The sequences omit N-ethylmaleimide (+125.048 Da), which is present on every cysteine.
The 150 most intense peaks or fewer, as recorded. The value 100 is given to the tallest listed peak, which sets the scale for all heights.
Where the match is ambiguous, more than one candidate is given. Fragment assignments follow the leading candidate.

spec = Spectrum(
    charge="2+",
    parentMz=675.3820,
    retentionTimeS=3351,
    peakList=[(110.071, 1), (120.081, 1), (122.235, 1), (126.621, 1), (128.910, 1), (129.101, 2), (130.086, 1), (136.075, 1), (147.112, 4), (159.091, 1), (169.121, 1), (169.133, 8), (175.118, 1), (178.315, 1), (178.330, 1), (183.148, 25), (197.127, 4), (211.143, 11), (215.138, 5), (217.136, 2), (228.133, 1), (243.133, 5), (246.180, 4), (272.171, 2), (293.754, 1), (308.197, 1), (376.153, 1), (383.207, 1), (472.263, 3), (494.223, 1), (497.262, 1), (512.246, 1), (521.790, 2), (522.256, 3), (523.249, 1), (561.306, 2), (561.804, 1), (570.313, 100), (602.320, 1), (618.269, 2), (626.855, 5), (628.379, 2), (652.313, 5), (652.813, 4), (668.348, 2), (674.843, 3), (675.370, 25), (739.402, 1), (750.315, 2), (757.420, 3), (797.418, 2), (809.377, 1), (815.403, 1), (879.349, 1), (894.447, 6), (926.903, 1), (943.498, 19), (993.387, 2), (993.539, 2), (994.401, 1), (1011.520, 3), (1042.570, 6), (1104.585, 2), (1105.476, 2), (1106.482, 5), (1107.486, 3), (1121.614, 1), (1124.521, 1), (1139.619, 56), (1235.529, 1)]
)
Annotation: 147.11 y_1 +K | 246.18 y_2 +V | 628.38 y_5 +RPE | 757.42 y_6 +E | 943.50 y_7 +W | 1042.57 y_8 +V | 521.79 y_8^2+ | 1139.62 y_9 +P | 570.31 y_9^2+ | 626.86 y_10^2+ +I | 211.14 b_2 +PI | 308.20 b_3 +P | 1104.59 b_9 | 602.32 b_10^2+ +V | 129.10 y_1-H2O | 130.09 y_1-NH3 | 739.40 y_6-H2O | 1121.61 y_9-H2O | 561.31 y_9-H2O^2+ | 183.15 a_2 | 169.13 internal PV-CO | 197.13 internal PV | 383.21 internal PVW | 512.25 internal PVWE | 668.35 internal PVWER | 159.09 W immonium | 561.80 y_9-H2O^2+ isotope
Best match: PIPVWERPEVK [99%]
Modifications: none; Chemical formula: C64H100N16O16; Theoretical neutral mass: 1348.7503 Da; Explained intensity: 71%; Bond coverage: 8 of 10; Order not fixed by the main ion series: R7-E9

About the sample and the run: The study's record names Yarrowia lipolytica and Rhodotorula toruloides. Recorded for this sample: strain: IFO0880; material: cells; method: label-free data-dependent acquisition, Orbitrap Fusion Lumos. Proteins were subjected to digestion with trypsin. Fragmented using HCD.